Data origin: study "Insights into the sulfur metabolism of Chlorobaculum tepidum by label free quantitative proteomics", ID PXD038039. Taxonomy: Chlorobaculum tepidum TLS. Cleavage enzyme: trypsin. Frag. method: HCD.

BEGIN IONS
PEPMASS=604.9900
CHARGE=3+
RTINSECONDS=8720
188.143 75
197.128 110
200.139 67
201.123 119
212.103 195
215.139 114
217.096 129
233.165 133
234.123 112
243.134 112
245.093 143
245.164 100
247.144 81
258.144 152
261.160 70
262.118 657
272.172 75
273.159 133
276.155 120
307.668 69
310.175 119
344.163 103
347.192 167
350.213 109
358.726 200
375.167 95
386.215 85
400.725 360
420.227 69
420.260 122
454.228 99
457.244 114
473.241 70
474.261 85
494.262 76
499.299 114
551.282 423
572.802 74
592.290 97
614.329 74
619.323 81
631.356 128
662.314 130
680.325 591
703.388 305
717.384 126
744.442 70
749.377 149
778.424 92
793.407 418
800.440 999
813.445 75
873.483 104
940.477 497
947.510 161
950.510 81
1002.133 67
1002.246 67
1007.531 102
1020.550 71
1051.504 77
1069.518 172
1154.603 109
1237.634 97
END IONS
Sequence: KKYPNIEFLEGFAEK
Confidence in the match: very strong
PTMs: none; Chemical formula: C86H129N19O24; Precursor error: +1.3 ppm; Share of listed intensity explained: 37%; Cleavages seen: 10 of 14; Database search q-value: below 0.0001; Protein: Demethylmenaquinone methyltransferase (menG, Q8KF69); Position in protein: 104-118; Taxon: Chlorobaculum tepidum; Precursor neutral mass: 1811.948 Da
Fragment annotation:
680.325,y6
940.477,y8
551.282,y5
793.407,y7
1069.518,y9
347.192,y3
258.144,y2-18
662.314,y6-18
631.356,b5
420.260,b3
276.155,y2
499.299,b4-18
873.483,b7
454.228,PNIE internal
375.167,YPN internal
1051.504,y9-18
494.262,y4
614.329,b5-17
1020.550,b8
744.442,b6
307.668,b5-17^2+
Likely also present: ISDPVM(+15.99)FGHAVSVFYK/3 at m/z 604.97, with b2 201.123, y2 310.175, y3 457.244, y7 813.445, y8 950.510, y9 1007.531, y10 1154.603